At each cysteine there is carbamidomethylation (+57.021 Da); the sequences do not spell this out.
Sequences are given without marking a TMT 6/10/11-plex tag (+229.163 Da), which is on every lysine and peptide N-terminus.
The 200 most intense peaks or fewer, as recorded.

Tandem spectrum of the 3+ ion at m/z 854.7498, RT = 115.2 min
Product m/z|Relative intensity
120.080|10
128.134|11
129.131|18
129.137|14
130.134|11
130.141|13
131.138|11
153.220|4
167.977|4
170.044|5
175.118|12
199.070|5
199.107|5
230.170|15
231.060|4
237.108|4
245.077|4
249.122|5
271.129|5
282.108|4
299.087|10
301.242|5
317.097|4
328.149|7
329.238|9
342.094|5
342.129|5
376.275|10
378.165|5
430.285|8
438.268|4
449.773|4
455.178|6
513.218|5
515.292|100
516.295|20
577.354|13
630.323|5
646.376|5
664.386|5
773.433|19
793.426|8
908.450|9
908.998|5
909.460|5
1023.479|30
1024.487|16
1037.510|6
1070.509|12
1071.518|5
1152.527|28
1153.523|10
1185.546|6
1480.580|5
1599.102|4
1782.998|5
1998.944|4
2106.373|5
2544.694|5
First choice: VTFSEDDEIINPEDVDPSVGR
Estimated probability: 0.99
Could also be: none
Modified residues: only the fixed ones; Chemical formula: C107[13C]4H173N26[15N]O42; Calculated mass: 2561.2336 Da; Precursor mass error: -2.4 ppm; Explained intensity: 73%; Source protein: Nuclear inhibitor of protein phosphatase 1 (PPP1R8, Q12972); Species: Homo sapiens; Order not fixed by the main ion series: I9-N11, P12-V15, P17-G20
Peak annotations: 120.080 -> immonium F, 128.134 -> reporter ion, 129.131 -> reporter ion, 129.137 -> reporter ion, 130.134 -> reporter ion, 130.141 -> reporter ion, 131.138 -> reporter ion, 175.118 -> y1, 230.170 -> intact tag, 231.060 -> int. DD, 245.077 -> int. ED, 249.122 -> int. TF, 301.242 -> a1, 329.238 -> b1, 342.129 -> int. PED, 430.285 -> b2, 438.268 -> int. IINP, 515.292 -> y5, 516.295 -> y5 iso1, 577.354 -> b3, 630.323 -> y6, 646.376 -> b4-H2O, 664.386 -> b4, 793.426 -> b5, 908.450 -> b6, 909.460 -> b6 iso1, 1023.479 -> b7, 1024.487 -> b7 iso1, 1070.509 -> y10, 1071.518 -> y10 iso1, 1152.527 -> b8, 1153.523 -> b8 iso1

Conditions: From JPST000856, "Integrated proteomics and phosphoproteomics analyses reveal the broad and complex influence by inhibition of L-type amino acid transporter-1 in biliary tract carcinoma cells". The sample was taken from Homo sapiens. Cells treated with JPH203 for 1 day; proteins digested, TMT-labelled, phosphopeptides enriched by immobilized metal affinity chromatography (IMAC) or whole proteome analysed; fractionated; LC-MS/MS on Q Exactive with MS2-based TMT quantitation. Experimental condition: strain: KKU-213; material: biliary tract cancer cells; extract: whole proteome. Enzyme: trypsin. The spectra were recorded on Q Exactive.